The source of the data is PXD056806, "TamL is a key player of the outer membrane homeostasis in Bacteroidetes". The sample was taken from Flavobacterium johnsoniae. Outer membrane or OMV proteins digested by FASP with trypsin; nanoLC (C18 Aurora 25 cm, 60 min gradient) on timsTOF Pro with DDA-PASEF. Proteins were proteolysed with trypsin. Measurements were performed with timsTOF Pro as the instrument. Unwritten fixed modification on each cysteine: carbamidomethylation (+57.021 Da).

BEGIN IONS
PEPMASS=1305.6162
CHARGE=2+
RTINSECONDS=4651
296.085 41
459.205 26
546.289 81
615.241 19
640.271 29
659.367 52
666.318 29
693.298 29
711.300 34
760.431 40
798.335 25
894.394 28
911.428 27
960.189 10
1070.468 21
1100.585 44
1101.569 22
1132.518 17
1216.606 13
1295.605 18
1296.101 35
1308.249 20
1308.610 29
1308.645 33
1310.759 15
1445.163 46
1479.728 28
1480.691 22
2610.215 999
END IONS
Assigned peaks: 546.289 is y5, 659.367 is y6 +L, 760.431 is y7 +T, 1100.585 is y10 +PGW, 1479.728 is y13 +YTD, 640.271 is b5, 711.300 is b6 +A, 798.335 is b7 +S, 911.428 is b8 +L, 1132.518 is y20-NH3 2+, 459.205 is b4-H2O, 693.298 is b6-H2O, 894.394 is b8-NH3, 2610.215 is prec
Interpretation: NNTFYASLGYYTDPGWTLADNVK
Confidence: weak
Competing matches: NNTFYASLGYYTDPGWTIADNVK (weak)
Mass alone cannot separate the I and L versions.
Measured neutral mass: 2609.218 Da